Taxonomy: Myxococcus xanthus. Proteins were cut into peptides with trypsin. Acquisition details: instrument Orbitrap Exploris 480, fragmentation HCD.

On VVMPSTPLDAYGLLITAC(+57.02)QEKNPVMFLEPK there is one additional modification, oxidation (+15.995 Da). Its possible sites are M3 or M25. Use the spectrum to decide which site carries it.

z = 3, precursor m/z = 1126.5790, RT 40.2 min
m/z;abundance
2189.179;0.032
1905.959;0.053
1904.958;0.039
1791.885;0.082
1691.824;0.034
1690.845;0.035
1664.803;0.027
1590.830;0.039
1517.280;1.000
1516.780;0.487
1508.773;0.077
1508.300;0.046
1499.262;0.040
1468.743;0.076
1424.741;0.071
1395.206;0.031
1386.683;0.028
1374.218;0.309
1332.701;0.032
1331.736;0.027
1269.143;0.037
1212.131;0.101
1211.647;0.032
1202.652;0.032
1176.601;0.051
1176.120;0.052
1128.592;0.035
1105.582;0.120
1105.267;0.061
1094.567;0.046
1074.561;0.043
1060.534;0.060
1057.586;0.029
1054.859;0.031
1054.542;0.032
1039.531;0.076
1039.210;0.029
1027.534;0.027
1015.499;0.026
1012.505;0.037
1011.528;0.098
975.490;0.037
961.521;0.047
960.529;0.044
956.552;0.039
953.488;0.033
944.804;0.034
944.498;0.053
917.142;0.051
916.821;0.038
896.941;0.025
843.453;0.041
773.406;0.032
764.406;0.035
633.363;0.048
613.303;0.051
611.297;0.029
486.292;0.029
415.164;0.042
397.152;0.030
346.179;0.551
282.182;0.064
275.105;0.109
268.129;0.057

The modified residue is M3: VVM(+15.99)PSTPLDAYGLLITAC(+57.02)QEKNPVMFLEPK. There is a fit between b3 at 346.179, y24²⁺ at 1374.218 and y27²⁺ at 1516.780 and M3, and none between b3 at 346.179, y24²⁺ at 1374.218 and y27²⁺ at 1516.780 and M25.

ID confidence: very strong
Fragment matches: {"b3-CH4SO": 282.182, "b3": 346.179, "y4": 486.292, "b6-H2O": 613.303, "y5": 633.363, "y6": 764.406, "y8": 960.529, "y27³⁺": 1011.528, "y28³⁺": 1060.534, "y9": 1074.561, "y19²⁺": 1094.567, "y20²⁺": 1176.120, "y10": 1202.652, "y21²⁺": 1211.647, "y22²⁺": 1269.143, "y24²⁺": 1374.218, "y25²⁺": 1424.741, "y27²⁺": 1516.780, "y27²⁺ 13C": 1517.280, "y14": 1690.845, "y15": 1791.885, "y16": 1904.958, "y16 13C": 1905.959}